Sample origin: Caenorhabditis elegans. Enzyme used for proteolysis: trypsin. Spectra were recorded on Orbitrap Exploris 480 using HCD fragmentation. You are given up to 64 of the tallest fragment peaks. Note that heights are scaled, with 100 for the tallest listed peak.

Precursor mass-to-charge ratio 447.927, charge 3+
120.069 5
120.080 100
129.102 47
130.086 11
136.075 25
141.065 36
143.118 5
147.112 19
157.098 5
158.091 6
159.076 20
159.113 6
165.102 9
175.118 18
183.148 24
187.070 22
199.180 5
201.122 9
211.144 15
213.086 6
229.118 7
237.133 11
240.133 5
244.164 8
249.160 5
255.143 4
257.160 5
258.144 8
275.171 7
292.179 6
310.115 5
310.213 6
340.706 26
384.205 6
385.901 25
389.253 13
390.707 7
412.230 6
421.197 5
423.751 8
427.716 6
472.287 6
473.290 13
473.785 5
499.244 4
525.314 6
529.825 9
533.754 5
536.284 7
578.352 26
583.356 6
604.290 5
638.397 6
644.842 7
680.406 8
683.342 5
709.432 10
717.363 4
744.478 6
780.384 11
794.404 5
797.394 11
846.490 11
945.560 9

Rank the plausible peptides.
ADPIVHALLHQK (very high)

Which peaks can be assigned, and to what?
147.112 y1 | 275.171 y2 | 412.230 y3 | 525.314 y4 | 638.397 y5 | 709.432 y6 | 846.490 y7 | 423.751 y7++ | 945.560 y8 | 473.290 y8++ | 529.825 y9++ | 578.352 y10++ | 385.901 y10+++ | 187.070 b2 | 129.102 y1-H2O | 130.086 y1-NH3 | 257.160 y2-H2O | 258.144 y2-NH3 | 159.076 a2 | 310.213 PIV internal